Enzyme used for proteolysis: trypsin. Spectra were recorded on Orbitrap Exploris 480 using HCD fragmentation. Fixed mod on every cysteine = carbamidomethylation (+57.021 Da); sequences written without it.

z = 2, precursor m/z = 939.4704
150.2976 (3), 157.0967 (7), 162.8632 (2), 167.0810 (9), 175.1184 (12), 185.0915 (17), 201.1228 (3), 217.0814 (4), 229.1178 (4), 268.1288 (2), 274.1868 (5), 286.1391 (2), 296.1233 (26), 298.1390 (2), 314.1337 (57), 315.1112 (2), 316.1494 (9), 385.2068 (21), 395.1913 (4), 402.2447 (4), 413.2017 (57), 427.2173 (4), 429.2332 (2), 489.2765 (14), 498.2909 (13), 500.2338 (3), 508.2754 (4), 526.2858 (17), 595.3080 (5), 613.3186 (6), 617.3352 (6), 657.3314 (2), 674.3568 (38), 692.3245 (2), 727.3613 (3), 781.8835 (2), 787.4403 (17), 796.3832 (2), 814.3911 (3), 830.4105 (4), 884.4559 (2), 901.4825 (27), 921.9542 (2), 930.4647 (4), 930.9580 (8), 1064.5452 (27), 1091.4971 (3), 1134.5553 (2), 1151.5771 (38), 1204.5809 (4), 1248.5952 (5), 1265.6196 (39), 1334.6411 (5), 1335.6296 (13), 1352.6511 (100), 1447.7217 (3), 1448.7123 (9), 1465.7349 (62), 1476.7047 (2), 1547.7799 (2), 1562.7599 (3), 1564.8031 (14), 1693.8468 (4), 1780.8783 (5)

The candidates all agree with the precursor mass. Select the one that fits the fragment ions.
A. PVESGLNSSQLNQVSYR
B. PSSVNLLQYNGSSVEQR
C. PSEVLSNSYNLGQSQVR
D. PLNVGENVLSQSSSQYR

Choice C, PSEVLSNSYNLGQSQVR. Per candidate, the matched b and y ions number 4 for A, 4 for B, 26 for C and 2 for D.

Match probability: 99%
Fragment ions:
m/z 157.0967: a2
m/z 167.0810: b2-H2O
m/z 175.1184: y1
m/z 185.0915: b2
m/z 201.1228: int(LS)
m/z 217.0814: int(SE)
m/z 229.1178: int(EV)
m/z 274.1868: y2
m/z 286.1391: a3
m/z 296.1233: b3-H2O
m/z 298.1390: int(SEV-H2O)
m/z 314.1337: b3
m/z 316.1494: int(SEV)
m/z 385.2068: a4
m/z 395.1913: b4-H2O
m/z 402.2447: y3
m/z 413.2017: b4
m/z 429.2332: int(SEVL)
m/z 489.2765: y4
m/z 498.2909: a5
m/z 508.2754: b5-H2O
m/z 526.2858: b5
m/z 595.3080: b6-H2O
m/z 613.3186: b6
m/z 617.3352: y5
m/z 657.3314: y6-NH3
m/z 674.3568: y6
m/z 727.3613: b7
m/z 787.4403: y7
m/z 796.3832: b8-H2O
m/z 814.3911: b8
m/z 884.4559: y8-NH3
m/z 901.4825: y8
m/z 930.4647: precursor-H2O 2+
m/z 930.9580: precursor-NH3 2+
m/z 1064.5452: y9
m/z 1091.4971: b10
m/z 1134.5553: y10-NH3
m/z 1151.5771: y10
m/z 1204.5809: b11
m/z 1248.5952: y11-NH3
m/z 1265.6196: y11
m/z 1334.6411: y12-H2O
m/z 1335.6296: y12-NH3
m/z 1352.6511: y12
m/z 1447.7217: y13-H2O
m/z 1448.7123: y13-NH3
m/z 1465.7349: y13
m/z 1476.7047: b14
m/z 1547.7799: y14-NH3
m/z 1564.8031: y14
m/z 1693.8468: y15
m/z 1780.8783: y16